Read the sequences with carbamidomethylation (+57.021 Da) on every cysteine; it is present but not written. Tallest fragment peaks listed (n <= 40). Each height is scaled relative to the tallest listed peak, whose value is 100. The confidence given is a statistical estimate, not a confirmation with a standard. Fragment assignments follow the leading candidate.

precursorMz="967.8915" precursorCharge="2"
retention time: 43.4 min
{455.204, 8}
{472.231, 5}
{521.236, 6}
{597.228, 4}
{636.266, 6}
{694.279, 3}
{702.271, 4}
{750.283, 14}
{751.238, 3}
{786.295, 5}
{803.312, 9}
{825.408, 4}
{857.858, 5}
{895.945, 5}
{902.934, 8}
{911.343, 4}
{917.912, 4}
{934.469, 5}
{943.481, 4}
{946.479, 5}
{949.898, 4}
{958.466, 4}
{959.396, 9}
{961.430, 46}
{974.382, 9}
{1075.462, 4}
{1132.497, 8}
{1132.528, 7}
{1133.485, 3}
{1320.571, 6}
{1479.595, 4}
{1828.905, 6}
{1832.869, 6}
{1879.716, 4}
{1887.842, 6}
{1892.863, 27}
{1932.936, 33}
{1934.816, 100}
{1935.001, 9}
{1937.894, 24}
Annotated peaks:
521.236: y3 +CWR
636.266: y4 +D
961.430: y7 +PID
1075.462: y8 +N
1132.497: y9 +G
1320.571: y11 +ST
857.858: y14++ +FSC
455.204: b4
702.271: b6 +CS
803.312: b7 +T
974.382: b9 +GN
597.228: b5-H2O
959.396: precursor-NH3++
Peptide candidates:
* GYFSCSTGNPIDDCWR | 90%
Chemical formula: C82H115N23O28S2
Monoisotopic mass: 1933.7723 Da
Precursor mass error: -2.0 ppm
Intensity explained: 29%
Cleavages seen: 9 of 15
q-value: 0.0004
Observed mass: 1933.768 Da
Specificity: one end was not made by the enzyme
Order taken from the database: G1-Y2, F3-S4, P10-D12, C14-R16

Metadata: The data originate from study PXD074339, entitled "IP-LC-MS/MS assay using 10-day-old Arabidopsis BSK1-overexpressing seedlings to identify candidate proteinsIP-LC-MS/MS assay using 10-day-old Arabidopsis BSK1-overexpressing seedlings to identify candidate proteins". Sample species: Arabidopsis thaliana. Digestion: trypsin. Setup: timsTOF Pro, CID.